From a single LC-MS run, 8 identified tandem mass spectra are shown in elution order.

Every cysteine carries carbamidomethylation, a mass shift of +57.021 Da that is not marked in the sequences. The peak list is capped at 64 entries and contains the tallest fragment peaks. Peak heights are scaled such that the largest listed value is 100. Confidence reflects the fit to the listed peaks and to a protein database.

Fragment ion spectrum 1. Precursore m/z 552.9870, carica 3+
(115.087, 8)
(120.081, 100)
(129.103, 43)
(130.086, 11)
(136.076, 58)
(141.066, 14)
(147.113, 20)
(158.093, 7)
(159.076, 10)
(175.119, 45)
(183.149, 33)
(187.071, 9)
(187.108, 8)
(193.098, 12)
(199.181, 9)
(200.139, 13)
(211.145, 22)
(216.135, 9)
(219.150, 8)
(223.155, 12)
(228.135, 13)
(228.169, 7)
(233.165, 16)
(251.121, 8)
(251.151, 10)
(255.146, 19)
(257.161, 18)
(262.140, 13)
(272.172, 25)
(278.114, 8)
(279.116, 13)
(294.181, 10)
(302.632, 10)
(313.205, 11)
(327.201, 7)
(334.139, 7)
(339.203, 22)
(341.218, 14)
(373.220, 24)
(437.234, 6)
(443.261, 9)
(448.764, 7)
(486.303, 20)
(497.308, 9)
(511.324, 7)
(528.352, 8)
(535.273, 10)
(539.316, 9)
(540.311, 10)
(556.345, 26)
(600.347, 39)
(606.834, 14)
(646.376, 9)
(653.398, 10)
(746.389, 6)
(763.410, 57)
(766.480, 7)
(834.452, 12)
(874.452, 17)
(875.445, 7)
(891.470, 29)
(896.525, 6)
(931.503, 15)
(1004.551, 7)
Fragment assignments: [(175.119, "y1 +R"), (272.172, "y2 +P"), (373.220, "y3 +T"), (486.303, "y4 +L"), (600.347, "y5 +N"), (763.410, "y6 +Y"), (891.470, "y7 +Q"), (1004.551, "y8 +L"), (216.135, "b2 +SK"), (443.261, "b4 +NL"), (556.345, "b5 +L"), (653.398, "b6 +P"), (327.201, "b6²⁺"), (766.480, "b7 +L"), (158.093, "y1-NH3"), (255.146, "y2-NH3"), (746.389, "y6-NH3"), (437.234, "y7-H2O²⁺"), (539.316, "b5-NH3"), (528.352, "a5"), (183.149, "int(LP-CO)"), (200.139, "int(NL-CO)"), (211.145, "int(LP)"), (228.135, "int(NL)"), (278.114, "int(YN)"), (339.203, "int(PLQ)"), (341.218, "int(NLL)"), (136.076, "imm(Y)")]
Putative peptide: SKNLLPLQYNLTPR, probability 98%

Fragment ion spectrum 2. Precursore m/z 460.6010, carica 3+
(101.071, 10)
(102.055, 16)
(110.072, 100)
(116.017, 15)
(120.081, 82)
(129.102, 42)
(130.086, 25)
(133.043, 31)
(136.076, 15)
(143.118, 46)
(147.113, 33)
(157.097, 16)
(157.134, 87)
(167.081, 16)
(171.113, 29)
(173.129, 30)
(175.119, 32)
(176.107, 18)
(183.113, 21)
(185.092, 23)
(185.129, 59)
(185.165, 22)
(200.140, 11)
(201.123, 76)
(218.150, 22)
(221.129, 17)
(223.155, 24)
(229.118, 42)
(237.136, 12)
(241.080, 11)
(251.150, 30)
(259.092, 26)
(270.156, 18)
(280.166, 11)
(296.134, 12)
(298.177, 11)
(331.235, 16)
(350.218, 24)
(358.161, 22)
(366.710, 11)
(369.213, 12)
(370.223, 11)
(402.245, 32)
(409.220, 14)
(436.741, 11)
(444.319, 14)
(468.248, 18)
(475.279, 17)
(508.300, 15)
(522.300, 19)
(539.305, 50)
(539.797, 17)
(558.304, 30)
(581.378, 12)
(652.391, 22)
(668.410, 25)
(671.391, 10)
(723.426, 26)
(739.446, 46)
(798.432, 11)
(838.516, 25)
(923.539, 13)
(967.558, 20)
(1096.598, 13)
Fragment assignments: [(147.113, "y1 +K"), (218.150, "y2 +A"), (331.235, "y3 +L"), (444.319, "y4 +I"), (581.378, "y5 +H"), (668.410, "y6 +S"), (739.446, "y7 +A"), (370.223, "y7²⁺"), (838.516, "y8 +V"), (967.558, "y9 +E"), (1096.598, "y10 +E"), (185.129, "b2 +LA"), (129.102, "y1-H2O"), (130.086, "y1-NH3"), (200.140, "y2-H2O"), (201.123, "y2-NH3"), (475.279, "y9-H2O²⁺"), (539.797, "y10-H2O²⁺"), (157.134, "a2"), (296.134, "int(ASH)"), (358.161, "int(VEE)"), (409.220, "int(ASHI)"), (102.055, "imm(E)"), (110.072, "imm(H)")]
Putative peptide: LAVEEVASHILAK, probability 99%
Probable second peptide in the scan: LVHIDRPLACVPSLAIHLNR (5+, m/z 459.66): y1 175.119, b3 350.218, y3 402.245, y4 539.305, y5 652.391, y6 723.426, y8 923.539

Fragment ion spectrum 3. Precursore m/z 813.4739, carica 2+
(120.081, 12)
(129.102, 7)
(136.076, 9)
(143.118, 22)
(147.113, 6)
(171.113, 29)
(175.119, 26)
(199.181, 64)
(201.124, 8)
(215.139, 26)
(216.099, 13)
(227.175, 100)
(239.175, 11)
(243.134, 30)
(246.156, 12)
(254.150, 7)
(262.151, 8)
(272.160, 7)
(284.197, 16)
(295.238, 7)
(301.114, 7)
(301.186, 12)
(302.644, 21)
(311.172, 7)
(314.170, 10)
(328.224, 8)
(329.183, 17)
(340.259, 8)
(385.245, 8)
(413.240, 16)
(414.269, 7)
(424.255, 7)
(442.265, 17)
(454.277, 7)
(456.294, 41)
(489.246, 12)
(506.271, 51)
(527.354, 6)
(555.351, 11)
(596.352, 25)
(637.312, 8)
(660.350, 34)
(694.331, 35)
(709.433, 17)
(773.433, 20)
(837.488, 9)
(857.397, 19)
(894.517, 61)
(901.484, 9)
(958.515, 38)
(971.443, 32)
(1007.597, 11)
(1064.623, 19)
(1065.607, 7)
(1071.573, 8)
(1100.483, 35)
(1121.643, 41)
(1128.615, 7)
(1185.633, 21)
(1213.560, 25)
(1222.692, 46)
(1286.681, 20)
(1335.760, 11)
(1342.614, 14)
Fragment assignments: [(175.119, "y1 +R"), (246.156, "y2 +A"), (456.294, "y4 +PL"), (660.350, "y6 +GM(+15.99)"), (773.433, "y7 +L"), (958.515, "y9 +GQ"), (1128.615, "y11 +GL"), (1185.633, "y12 +G"), (1286.681, "y13 +T"), (227.175, "b2 +IL"), (340.259, "b3 +I"), (555.351, "b6 +TGG"), (596.352, "y6-CH4SO"), (709.433, "y7-CH4SO"), (894.517, "y9-CH4SO"), (1007.597, "y10-CH4SO"), (1064.623, "y11-CH4SO"), (1121.643, "y12-CH4SO"), (1222.692, "y13-CH4SO"), (199.181, "a2"), (527.354, "a6"), (216.099, "int(TGG)"), (254.150, "int(ITG-H2O)"), (272.160, "int(ITG)"), (328.224, "int(LIT)"), (329.183, "int(ITGG)"), (385.245, "int(LITG)")]
Putative peptide: ILITGGLGQLGM(+15.99)PLAR, probability 99%

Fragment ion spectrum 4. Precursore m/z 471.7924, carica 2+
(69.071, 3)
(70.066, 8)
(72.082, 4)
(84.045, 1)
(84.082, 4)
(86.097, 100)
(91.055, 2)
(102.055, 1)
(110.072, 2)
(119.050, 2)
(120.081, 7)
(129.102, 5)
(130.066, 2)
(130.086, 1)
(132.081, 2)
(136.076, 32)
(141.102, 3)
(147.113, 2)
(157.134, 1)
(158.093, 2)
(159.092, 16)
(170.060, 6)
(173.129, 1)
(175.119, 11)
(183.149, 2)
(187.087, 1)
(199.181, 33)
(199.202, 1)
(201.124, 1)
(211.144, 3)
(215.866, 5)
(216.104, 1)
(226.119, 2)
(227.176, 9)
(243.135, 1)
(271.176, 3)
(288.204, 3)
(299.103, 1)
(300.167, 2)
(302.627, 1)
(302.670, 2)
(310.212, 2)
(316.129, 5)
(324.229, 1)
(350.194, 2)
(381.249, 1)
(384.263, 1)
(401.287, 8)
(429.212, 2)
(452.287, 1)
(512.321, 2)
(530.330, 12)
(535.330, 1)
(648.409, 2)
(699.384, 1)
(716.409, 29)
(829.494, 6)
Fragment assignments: [(175.119, "y1 +R"), (288.204, "y2 +L"), (401.287, "y3 +I"), (530.330, "y4 +E"), (716.409, "y5 +W"), (829.494, "y6 +L"), (227.176, "b2 +IL"), (158.093, "y1-NH3"), (271.176, "y2-NH3"), (384.263, "y3-NH3"), (512.321, "y4-H2O"), (699.384, "y5-NH3"), (350.194, "y5-NH3²⁺"), (199.181, "a2"), (243.135, "int(EI)"), (316.129, "int(WE)"), (429.212, "int(LWE)"), (84.045, "imm(E-H2O)"), (86.097, "imm(L/I)"), (102.055, "imm(E)"), (159.092, "imm(W)")]
Putative peptide: ILWEILR, probability 99%

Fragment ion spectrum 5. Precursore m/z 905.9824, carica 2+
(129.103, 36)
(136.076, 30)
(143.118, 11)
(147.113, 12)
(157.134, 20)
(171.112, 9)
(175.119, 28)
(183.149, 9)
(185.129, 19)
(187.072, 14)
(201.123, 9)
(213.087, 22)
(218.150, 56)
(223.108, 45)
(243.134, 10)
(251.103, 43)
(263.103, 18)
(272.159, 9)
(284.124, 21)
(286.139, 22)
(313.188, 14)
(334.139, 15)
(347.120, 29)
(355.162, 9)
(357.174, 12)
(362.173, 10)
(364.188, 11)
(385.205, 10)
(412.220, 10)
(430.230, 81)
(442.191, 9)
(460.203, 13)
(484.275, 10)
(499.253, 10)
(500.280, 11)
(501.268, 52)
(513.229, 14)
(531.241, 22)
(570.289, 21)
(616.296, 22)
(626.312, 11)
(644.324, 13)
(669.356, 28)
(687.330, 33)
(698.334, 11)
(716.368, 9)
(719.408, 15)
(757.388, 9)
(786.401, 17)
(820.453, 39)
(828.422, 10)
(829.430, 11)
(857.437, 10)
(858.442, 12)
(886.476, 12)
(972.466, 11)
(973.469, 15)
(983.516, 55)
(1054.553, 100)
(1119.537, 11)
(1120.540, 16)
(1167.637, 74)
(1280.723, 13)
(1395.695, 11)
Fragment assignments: [(175.119, "y1 +R"), (719.408, "y7"), (820.453, "y8 +T"), (983.516, "y9 +Y"), (1054.553, "y10 +A"), (1167.637, "y11 +I"), (1280.723, "y12 +I"), (185.129, "b2 +AL"), (272.159, "b3 +S"), (531.241, "b6 +SGD"), (644.324, "b7 +I"), (513.229, "b6-H2O"), (626.312, "b7-H2O"), (157.134, "a2"), (286.139, "int(GDI)"), (347.120, "int(SSGD)"), (136.076, "imm(Y)")]
Putative peptide: ALSSGDIIAYTTATALSR, probability 99%
Probable second peptide in the scan: SYIEGFQPSKADAVVFDAVADAPDAK (3+, m/z 904.45): y1 147.113, y2 218.150, b2 251.103, b3 364.188, y4 430.230, y5 501.268, y6 616.296, y7 687.330, y8 786.401, y9 857.437, y10 972.466, y11 1119.537

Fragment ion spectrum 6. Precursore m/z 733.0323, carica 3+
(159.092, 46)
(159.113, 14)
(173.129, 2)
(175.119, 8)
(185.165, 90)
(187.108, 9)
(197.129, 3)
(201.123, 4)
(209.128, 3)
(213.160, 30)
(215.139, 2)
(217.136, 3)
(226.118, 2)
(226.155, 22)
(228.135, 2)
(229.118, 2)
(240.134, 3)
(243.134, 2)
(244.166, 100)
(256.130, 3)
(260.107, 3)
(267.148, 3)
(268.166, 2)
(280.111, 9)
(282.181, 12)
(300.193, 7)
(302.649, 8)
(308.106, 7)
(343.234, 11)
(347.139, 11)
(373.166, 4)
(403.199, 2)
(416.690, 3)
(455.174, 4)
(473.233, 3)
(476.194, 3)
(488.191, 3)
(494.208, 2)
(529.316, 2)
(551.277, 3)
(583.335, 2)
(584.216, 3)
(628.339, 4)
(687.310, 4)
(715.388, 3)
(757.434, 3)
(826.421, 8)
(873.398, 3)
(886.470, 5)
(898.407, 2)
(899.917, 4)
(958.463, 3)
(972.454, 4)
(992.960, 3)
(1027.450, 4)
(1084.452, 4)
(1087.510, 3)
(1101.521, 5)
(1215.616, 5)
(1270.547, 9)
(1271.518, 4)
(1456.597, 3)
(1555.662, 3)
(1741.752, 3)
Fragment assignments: [(244.166, "y2 +PK"), (343.234, "y3 +V"), (529.316, "y4 +W"), (715.388, "y5 +W"), (958.463, "y7 +QD"), (1087.510, "y8 +E"), (1215.616, "y9 +K"), (899.917, "y13²⁺"), (992.960, "y15²⁺ +SV"), (213.160, "b2 +IV"), (300.193, "b3 +S"), (226.155, "y2-H2O"), (282.181, "b3-H2O"), (185.165, "a2"), (159.113, "int(VS-CO)"), (187.108, "int(VS)"), (197.129, "int(VP)"), (260.107, "int(VC)"), (280.111, "int(CF-CO)"), (308.106, "int(CF)"), (347.139, "int(SVC)"), (373.166, "int(WW)"), (455.174, "int(CFF)"), (488.191, "int(DWW)"), (494.208, "int(SVCF)"), (584.216, "int(CFFE)"), (159.092, "imm(W)")]
Putative peptide: IVSVCFFEKEQDWWVPK, probability 99%

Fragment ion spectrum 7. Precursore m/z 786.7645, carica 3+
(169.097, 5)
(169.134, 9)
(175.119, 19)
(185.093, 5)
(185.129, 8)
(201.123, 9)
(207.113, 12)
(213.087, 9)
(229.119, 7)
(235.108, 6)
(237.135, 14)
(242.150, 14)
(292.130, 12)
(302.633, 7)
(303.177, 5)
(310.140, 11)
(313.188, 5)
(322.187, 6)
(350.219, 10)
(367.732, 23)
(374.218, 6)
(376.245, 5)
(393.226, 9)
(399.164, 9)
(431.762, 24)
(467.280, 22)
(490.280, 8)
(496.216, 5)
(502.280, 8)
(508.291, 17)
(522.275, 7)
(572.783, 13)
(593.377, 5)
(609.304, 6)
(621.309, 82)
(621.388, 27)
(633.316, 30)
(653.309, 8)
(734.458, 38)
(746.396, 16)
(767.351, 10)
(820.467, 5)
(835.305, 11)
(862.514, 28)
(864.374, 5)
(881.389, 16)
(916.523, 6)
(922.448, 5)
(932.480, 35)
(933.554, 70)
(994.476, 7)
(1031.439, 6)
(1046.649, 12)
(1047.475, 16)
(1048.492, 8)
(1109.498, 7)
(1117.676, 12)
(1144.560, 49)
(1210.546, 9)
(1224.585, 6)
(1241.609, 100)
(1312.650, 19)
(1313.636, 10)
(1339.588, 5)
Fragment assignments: [(175.119, "y1 +R"), (303.177, "y3 +GA"), (374.218, "y4 +A"), (502.280, "y5 +Q"), (633.316, "y6 +M"), (746.396, "y7 +I"), (932.480, "y8 +W"), (1144.560, "y10 +PD"), (572.783, "y10²⁺"), (1241.609, "y11 +P"), (621.309, "y11²⁺"), (1312.650, "y12 +A"), (237.135, "b2 +VH"), (350.219, "b3 +L"), (508.291, "b5 +SA"), (734.458, "b7 +LL"), (367.732, "b7²⁺"), (862.514, "b8 +Q"), (431.762, "b8²⁺"), (933.554, "b9 +A"), (467.280, "b9²⁺"), (1117.676, "b11 +IA"), (1224.585, "y11-NH3"), (490.280, "b5-H2O"), (916.523, "b9-NH3"), (169.097, "int(AP)"), (185.093, "int(PD-CO)"), (185.129, "int(AL)"), (201.123, "int(LS)"), (213.087, "int(PD)"), (242.150, "int(LQ)"), (310.140, "int(PPD)"), (313.188, "int(LQA)"), (399.164, "int(PDW)"), (496.216, "int(PPDW)"), (609.304, "int(PPDWI)")]
Putative peptide: VHLSALLQAIAPPDWIMQAGAR, probability 99%

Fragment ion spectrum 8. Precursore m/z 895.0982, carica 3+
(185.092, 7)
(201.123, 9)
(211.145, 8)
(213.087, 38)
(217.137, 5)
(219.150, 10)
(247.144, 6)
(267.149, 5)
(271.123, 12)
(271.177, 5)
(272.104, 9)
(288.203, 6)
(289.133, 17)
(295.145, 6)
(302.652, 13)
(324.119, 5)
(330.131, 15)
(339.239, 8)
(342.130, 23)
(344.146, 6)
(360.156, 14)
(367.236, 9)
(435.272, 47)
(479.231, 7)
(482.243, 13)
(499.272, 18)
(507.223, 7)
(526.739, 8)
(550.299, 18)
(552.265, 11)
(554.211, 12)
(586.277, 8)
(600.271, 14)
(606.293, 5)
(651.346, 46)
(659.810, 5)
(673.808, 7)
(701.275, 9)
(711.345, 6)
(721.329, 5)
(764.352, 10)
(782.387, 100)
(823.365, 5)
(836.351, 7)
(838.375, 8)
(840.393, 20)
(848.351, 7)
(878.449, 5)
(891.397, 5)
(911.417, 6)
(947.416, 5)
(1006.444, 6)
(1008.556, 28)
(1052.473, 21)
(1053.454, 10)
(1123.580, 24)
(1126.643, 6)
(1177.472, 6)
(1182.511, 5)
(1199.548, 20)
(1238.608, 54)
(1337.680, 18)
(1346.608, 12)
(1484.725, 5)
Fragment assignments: [(288.203, "y2 +LR"), (435.272, "y3 +F"), (550.299, "y4 +D"), (651.346, "y5 +T"), (782.387, "y6 +M"), (1008.556, "y8 +II"), (1123.580, "y9 +D"), (1238.608, "y10 +D"), (1337.680, "y11 +V"), (289.133, "b2 +CK"), (499.272, "b4 +PL"), (711.345, "b6 +PD"), (840.393, "b7 +E"), (1052.473, "b9 +PD"), (526.739, "b9²⁺"), (1199.548, "b10 +F"), (600.271, "b10²⁺"), (1346.608, "b11 +F"), (673.808, "b11²⁺"), (838.375, "b14²⁺ +VDD"), (271.177, "y2-NH3"), (878.449, "y7-NH3"), (271.123, "b2-H2O"), (272.104, "b2-NH3"), (482.243, "b4-NH3"), (823.365, "b7-NH3"), (1182.511, "b10-NH3"), (185.092, "int(PD-CO)"), (211.145, "int(PL)"), (213.087, "int(PD)"), (219.150, "int(FV-CO)"), (247.144, "int(FV)"), (267.149, "int(FF-CO)"), (295.145, "int(FF)"), (324.119, "int(PDE-H2O)"), (330.131, "int(VDD)"), (339.239, "int(KPL)"), (342.130, "int(PDE)"), (344.146, "int(DDI)"), (360.156, "int(PDF)"), (507.223, "int(PDFF)"), (552.265, "int(PLPDE)"), (554.211, "int(PDEPD)"), (606.293, "int(PDFFV)"), (701.275, "int(PDEPDF)")]
Putative peptide: CKPLPDEPDFFVDDIIMTDFLR, probability 99%

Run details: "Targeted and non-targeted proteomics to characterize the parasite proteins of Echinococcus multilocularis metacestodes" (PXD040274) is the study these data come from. The specimen is from Echinococcus multilocularis. Sample conditions: material: metacestode vesicle tissue; method: nanoLC C18, Q Exactive, data-dependent label-free. Digestion enzyme: trypsin. Spectra were acquired by HCD fragmentation.